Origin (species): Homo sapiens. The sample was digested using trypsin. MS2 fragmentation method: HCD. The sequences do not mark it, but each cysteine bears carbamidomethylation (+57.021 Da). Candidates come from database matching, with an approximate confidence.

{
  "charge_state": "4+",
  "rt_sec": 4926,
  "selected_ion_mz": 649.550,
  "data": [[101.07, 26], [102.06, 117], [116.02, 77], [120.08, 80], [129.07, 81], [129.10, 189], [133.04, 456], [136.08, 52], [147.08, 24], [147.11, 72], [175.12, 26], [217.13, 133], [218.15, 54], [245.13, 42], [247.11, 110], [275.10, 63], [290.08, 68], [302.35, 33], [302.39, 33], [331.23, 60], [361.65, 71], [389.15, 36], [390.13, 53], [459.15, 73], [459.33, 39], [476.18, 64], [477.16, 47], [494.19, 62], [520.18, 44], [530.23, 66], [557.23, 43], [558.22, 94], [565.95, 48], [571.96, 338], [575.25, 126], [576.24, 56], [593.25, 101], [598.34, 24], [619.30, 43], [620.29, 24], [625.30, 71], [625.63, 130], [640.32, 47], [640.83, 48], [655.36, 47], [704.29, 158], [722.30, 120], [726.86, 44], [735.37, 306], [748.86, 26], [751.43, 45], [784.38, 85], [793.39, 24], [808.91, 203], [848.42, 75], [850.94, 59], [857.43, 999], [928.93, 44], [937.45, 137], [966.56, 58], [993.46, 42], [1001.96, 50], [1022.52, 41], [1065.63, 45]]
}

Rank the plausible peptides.
QYDSVECPFCDEVSKYEKLAK (confidence 99%)

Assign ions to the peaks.
101.07,a(1)
102.06,immonium E
120.08,immonium F
129.10,y(1)-H2O
133.04,immonium C(cam)
136.08,immonium Y
147.11,y(1)
217.13,int PF-CO
218.15,y(2)
245.13,int PF
275.10,b(2)-NH3
290.08,int EC
331.23,y(3)
389.15,b(3)-H2O
390.13,b(3)-NH3
459.33,y(4)
476.18,b(4)-H2O
477.16,b(4)-NH3
494.19,b(4)
520.18,int PFCD
571.96,y(14)+++
575.25,b(5)-H2O
593.25,b(5)
625.30,y(15)+++
625.63,y(15)+++ iso1
655.36,y(11)++
704.29,b(6)-H2O
722.30,b(6)
726.86,y(12)-NH3++
735.37,y(12)++
751.43,y(6)
808.91,y(13)++
848.42,y(14)-H2O++
857.43,y(14)++
928.93,y(15)-NH3++
937.45,y(15)++
966.56,y(8)
993.46,y(16)-NH3++
1001.96,y(16)++
1065.63,y(9)